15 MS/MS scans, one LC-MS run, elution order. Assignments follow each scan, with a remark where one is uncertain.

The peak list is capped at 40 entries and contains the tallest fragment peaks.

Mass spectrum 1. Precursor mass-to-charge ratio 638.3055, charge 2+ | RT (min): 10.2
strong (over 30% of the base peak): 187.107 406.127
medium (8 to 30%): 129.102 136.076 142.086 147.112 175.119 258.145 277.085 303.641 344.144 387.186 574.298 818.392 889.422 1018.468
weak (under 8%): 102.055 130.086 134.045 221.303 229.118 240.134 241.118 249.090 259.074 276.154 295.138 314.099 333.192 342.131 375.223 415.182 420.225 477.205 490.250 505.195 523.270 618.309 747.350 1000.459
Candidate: AK(cm)EAAEQDVEK
Assignment confidence: moderate, 75%
Precursor neutral mass: 1274.596 Da
Fragment assignments:
102.055 Imm-E
129.102 y1-H2O
130.086 y1-NH3
147.112 y1
240.134 b2-H2O
241.118 b2-NH3
258.145 b2
276.154 y2
344.144 DVE internal
375.223 y3
387.186 b3
490.250 y4
618.309 y5
747.350 y6
818.392 y7
889.422 y8
1000.459 b9
1018.468 y9

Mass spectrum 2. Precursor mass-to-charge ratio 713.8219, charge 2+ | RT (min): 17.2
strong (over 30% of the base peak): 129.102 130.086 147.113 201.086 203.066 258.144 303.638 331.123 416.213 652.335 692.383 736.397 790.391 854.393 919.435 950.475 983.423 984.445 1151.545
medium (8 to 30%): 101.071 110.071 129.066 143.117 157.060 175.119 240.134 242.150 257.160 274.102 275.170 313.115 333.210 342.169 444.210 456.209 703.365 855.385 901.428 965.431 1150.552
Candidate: SDAGLESDTAM(ox)K(cm)K
Assignment confidence: moderate, 75%
Precursor neutral mass: 1425.629 Da
Fragment assignments:
129.102 y1-H2O
130.086 y1-NH3
147.113 y1
203.066 b2
242.150 AGL internal
274.102 b3
313.115 b4-H2O
331.123 b4
333.210 y2
416.213 a5
444.210 b5
652.335 y5
703.365 y6-CH4SO
790.391 y7-CH4SO
854.393 y7
919.435 y8-CH4SO
965.431 y8-H2O
983.423 y8

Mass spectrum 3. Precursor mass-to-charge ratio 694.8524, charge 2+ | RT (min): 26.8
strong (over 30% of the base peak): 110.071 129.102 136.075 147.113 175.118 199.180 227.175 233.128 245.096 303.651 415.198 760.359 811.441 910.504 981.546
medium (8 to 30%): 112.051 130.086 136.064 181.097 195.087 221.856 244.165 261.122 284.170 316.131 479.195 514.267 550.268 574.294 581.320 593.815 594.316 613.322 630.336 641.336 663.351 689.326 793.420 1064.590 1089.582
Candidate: YPM(ox)AVGLNK(cm)GHK
Assignment confidence: moderate, 70%
Precursor neutral mass: 1387.690 Da
Fragment assignments:
110.071 Imm-H
129.102 y1-H2O
130.086 y1-NH3
136.075 Imm-Y
147.113 y1
195.087 GH internal
233.128 a2
245.096 PM(ox) internal
261.122 b2
284.170 y2
316.131 PM(ox)A internal
415.198 b4-CH4SO
479.195 b4
514.267 b5-CH4SO
581.320 y11-CH4SO++
613.322 y11++
641.336 y5
811.441 y7
910.504 y8
981.546 y9
1064.590 y10-CH4SO

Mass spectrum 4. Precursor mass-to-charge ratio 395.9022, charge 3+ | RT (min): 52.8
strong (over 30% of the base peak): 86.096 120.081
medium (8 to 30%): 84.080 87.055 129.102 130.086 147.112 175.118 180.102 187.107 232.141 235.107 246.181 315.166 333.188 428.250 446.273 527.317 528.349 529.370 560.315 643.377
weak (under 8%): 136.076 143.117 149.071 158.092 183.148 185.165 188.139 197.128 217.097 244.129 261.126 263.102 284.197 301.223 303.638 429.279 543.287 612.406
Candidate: AGK(cm)IVVNLTGR
Assignment confidence: moderate, 70%
Precursor neutral mass: 1184.685 Da
Fragment assignments:
86.096 Imm-L/I
87.055 Imm-N
158.092 y1-NH3
175.118 y1
232.141 y2
244.129 GK(cm) internal
315.166 b3
333.188 y3
428.250 b4
446.273 y4
527.317 b5
543.287 y5-NH3
560.315 y5

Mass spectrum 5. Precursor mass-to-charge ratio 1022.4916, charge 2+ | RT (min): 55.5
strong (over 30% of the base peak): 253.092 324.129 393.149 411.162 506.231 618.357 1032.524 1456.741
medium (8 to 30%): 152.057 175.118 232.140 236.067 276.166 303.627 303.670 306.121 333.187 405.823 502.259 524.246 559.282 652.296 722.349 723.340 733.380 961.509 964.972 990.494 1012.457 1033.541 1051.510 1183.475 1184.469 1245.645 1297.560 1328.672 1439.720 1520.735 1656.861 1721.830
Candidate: DHASIQM(ox)NVAEVDK(cm)VTGR
Assignment confidence: moderate, 75%
Precursor neutral mass: 2042.969 Da
Fragment assignments:
175.118 y1
232.140 y2
253.092 b2
306.121 b3-H2O
324.129 b3
333.187 y3
393.149 b4-H2O
411.162 b4
506.231 b5-H2O
524.246 b5
618.357 y5
652.296 b6
733.380 y6
964.972 y17++
990.494 prec-CH4SO++
1012.457 b9
1032.524 y9
1245.645 y11
1328.672 y12-CH4SO
1456.741 y13-CH4SO
1520.735 y13
1656.861 y15-CH4SO

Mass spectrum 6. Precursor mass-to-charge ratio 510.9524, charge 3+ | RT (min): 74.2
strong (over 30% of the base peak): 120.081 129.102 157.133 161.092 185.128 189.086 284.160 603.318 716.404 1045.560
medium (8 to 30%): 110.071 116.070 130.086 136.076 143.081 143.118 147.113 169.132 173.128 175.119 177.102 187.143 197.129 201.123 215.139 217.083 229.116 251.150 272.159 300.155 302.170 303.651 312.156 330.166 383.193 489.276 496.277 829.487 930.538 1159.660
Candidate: TSIAIDTIINQK(cm)R
Assignment confidence: moderate, 75%
Precursor neutral mass: 1529.835 Da
Fragment assignments:
157.133 IA-CO internal
161.092 a2
173.128 SI-CO internal
175.119 y1
185.128 IA internal
187.143 TI-CO internal
189.086 b2
197.129 TI-H2O internal
201.123 SI internal
215.139 TI internal
217.083 DT internal
229.116 ID internal
272.159 SIA internal
284.160 b3-H2O
300.155 AID internal
302.170 b3
312.156 IDT-H2O internal
330.166 IDT internal
489.276 y3
603.318 y4
716.404 y5
829.487 y6
930.538 y7
1045.560 y8

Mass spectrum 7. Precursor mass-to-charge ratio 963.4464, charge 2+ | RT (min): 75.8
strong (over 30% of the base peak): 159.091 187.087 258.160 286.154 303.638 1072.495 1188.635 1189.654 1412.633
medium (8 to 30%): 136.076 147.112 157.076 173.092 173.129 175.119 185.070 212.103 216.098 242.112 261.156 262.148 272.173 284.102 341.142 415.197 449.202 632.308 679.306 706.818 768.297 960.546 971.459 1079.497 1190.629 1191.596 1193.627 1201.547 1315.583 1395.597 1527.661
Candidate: VWLDPNETN(-nh3)EIANANSR
Assignment confidence: moderate, 70%
Precursor neutral mass: 1924.878 Da
Fragment assignments:
159.091 Imm-W
175.119 y1
212.103 PN internal
258.160 a2
262.148 y2
286.154 b2
341.142 PNE internal
415.197 WLD internal
632.308 y6
706.818 y13++
971.459 y9
1072.495 y10
1201.547 y11
1315.583 y12
1395.597 y13-NH3
1412.633 y13
1527.661 y14

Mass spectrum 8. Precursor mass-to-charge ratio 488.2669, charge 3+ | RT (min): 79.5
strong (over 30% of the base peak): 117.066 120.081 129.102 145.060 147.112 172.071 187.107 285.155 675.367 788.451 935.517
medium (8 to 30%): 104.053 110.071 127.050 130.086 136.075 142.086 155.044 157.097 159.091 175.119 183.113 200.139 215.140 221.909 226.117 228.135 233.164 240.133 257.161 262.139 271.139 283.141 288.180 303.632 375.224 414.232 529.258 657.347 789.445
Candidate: SGVGNIFIK(cm)NLDK
Assignment confidence: moderate, 70%
Precursor neutral mass: 1461.779 Da
Fragment assignments:
117.066 a2
120.081 Imm-F
127.050 b2-H2O
129.102 y1-H2O
130.086 y1-NH3
145.060 b2
147.112 y1
157.097 GV internal
172.071 GN internal
200.139 NI-CO internal
226.117 b3-H2O
228.135 NI internal
262.139 y2
271.139 VGN internal
283.141 b4-H2O
285.155 GNI internal
375.224 y3
414.232 IK(cm)N internal
529.258 K(cm)NLD internal
675.367 y5
788.451 y6
935.517 y7

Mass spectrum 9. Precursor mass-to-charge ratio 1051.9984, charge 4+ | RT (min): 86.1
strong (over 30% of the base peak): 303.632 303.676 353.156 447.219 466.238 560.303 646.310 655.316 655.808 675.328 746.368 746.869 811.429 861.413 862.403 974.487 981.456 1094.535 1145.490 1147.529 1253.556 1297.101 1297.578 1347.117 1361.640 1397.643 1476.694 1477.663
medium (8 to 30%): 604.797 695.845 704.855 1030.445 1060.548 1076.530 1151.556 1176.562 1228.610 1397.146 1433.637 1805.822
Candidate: TNHIGH(ox)TGYVNTVTVSPDGSLC(cam)ASGGKDGQAMLWDLNEGK at M+2
Assignment confidence: weak, 60%
Could also be: TNHIGHTGYVNTVTVSP(ox)DGSLC(cam)ASGGKDGQAMLWDLNEGK at M+2, very weak, 30%
Protein's organism: Caenorhabditis elegans
Precursor neutral mass: 4203.964 Da (M+2 peak)
Fragment assignments (top candidate):
353.156 b3
447.219 y4
466.238 b4
560.303 y5
675.328 y6
861.413 y7
974.487 y8
1147.529 y22++
1176.562 y10
1253.556 y24++
1297.101 y25++
1361.640 y12
1397.146 y27++
1397.643 y27++ M+1
1476.694 y13
1805.822 y17

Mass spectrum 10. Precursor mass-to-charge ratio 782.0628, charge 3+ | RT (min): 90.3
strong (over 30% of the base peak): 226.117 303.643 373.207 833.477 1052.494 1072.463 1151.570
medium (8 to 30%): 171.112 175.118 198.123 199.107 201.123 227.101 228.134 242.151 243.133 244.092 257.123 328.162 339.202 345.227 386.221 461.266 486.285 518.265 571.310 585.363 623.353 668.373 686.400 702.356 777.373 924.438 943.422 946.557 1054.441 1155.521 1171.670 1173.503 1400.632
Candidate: KIEEAMD(-h2o)GSETPQLFTVLPEK
Assignment confidence: moderate, 65%
Could also be: KIEEAMDGS(-h2o)ETPQLFTVLPEK, very weak, 15%
Precursor neutral mass: 2343.167 Da
Fragment assignments (top candidate):
339.202 PQL internal
373.207 y3
486.285 y4
571.310 b5
585.363 y5
686.400 y6
702.356 b6
833.477 y7
943.422 b9
946.557 y8
1054.441 b10-H2O
1072.463 b10
1155.521 b11-H2O
1171.670 y10
1173.503 b11

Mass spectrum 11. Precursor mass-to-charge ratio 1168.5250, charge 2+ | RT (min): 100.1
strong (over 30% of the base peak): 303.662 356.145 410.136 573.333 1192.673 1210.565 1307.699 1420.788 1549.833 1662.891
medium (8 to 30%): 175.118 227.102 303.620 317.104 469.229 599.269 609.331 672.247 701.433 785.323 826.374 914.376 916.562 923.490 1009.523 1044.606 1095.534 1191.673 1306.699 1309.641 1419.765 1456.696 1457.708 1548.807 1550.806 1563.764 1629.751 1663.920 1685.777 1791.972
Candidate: DFM(ox)IQGGDFVN(deam)GDGTGVASIYR
Assignment confidence: strong, 90%
Formula: C101H150N26O36S
Protein's organism: Homo sapiens
Precursor neutral mass: 2335.035 Da
Fragment assignments:
175.118 y1
410.136 b3
609.331 y5
923.490 y9
1095.534 y11
1210.565 y12
1309.641 y13
1456.696 y14
1457.708 y14 M+1
1685.777 y17

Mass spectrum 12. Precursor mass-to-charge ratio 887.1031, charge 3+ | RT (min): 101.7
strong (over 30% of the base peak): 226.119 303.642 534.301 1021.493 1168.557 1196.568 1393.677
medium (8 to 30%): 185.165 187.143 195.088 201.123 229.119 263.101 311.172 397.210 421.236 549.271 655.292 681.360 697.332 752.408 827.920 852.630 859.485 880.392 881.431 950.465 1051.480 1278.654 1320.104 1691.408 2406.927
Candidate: GHNGWVTQIATTPQFP(ox)DM(ox)ILSASR
Assignment confidence: very weak, 35%
Precursor neutral mass: 2658.287 Da
Fragment assignments:
195.088 b2
397.210 y7++
697.332 y12++
880.392 b8
881.431 prec-NH3+++
1021.493 y9
1168.557 y10
1393.677 y12

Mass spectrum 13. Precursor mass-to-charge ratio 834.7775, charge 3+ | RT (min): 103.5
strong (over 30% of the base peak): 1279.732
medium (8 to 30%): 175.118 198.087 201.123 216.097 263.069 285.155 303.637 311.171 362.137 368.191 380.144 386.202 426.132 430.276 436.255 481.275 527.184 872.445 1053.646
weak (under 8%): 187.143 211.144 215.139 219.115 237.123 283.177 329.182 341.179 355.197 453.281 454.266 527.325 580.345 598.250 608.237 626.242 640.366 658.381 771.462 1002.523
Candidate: GINTLVTYDM(ox)VPEPK(cam)IIDAALR
Assignment confidence: weak, 40%
Precursor neutral mass: 2501.311 Da
Fragment assignments:
175.118 y1
187.143 TL-CO internal
198.087 NT-H2O internal
201.123 VT internal
215.139 TL internal
216.097 NT internal
263.069 DM(ox) internal
283.177 PK(cam) internal
285.155 b3
311.171 INT-H2O internal
329.182 INT internal
362.137 DM(ox)V internal
368.191 b4-H2O
380.144 TYD internal
386.202 b4
426.132 YDM(ox) internal
430.276 y4
481.275 b5-H2O
527.325 y9++
580.345 b6-H2O
640.366 y11++
658.381 y6
771.462 y7
1002.523 y17++
1053.646 y9
1279.732 y11

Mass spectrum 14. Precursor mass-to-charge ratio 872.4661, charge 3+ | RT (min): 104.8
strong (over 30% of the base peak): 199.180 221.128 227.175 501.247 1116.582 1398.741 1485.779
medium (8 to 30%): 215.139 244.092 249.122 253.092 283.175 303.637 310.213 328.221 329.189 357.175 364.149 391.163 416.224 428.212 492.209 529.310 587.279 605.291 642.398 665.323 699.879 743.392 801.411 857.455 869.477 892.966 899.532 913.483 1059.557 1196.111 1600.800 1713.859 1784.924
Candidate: ILTFDQLALDSPK(cam)GC(cam)GTVLLSGPR
Assignment confidence: moderate, 75%
Precursor neutral mass: 2614.376 Da
Fragment assignments:
199.180 a2
215.139 LT internal
221.128 TF-CO internal
227.175 b2
244.092 DQ internal
249.122 TF internal
283.175 PK(cam) internal
310.213 b3-H2O
328.221 b3
329.189 y3
357.175 DQL internal
364.149 TFD internal
391.163 FDQ internal
416.224 y4
428.212 DQLA internal
492.209 TFDQ internal
529.310 y5
642.398 y6
699.879 y13++
743.392 y14++
857.455 y16++
892.966 y17++
899.532 y9
1059.557 y10
1116.582 y11
1398.741 y13
1485.779 y14
1600.800 y15
1784.924 y17

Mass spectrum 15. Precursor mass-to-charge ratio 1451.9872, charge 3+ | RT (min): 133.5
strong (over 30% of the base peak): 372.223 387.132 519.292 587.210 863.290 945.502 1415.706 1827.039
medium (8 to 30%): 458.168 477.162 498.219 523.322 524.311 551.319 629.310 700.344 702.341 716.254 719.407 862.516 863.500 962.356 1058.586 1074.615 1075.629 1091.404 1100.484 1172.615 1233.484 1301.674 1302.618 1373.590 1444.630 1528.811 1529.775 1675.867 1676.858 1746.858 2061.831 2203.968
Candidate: QQM(ox)AEEMVEAAGEDERELAAEMAAAFLNENLPESIFGAPK at M+1
Assignment confidence: strong, 90%
Formula: C185H290N48O67S3
Protein's organism: Homo sapiens
Precursor neutral mass: 4352.940 Da (M+1 peak)
Fragment assignments:
372.223 y4
387.132 b3-NH3
458.168 b4-NH3
477.162 M(ox)AEE internal
519.292 y5
587.210 b5-NH3
716.254 b6-NH3
719.407 y7
945.502 y9
1058.586 y10
1301.674 y12
1415.706 y13
1528.811 y14
1675.867 y15
1676.858 y15 M+1

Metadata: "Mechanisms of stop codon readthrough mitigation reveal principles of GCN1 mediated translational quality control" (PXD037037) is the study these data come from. The study's record names Caenorhabditis elegans and Homo sapiens. Digestion protease: trypsin. Spectra from Q Exactive HF, fragmentation method HCD.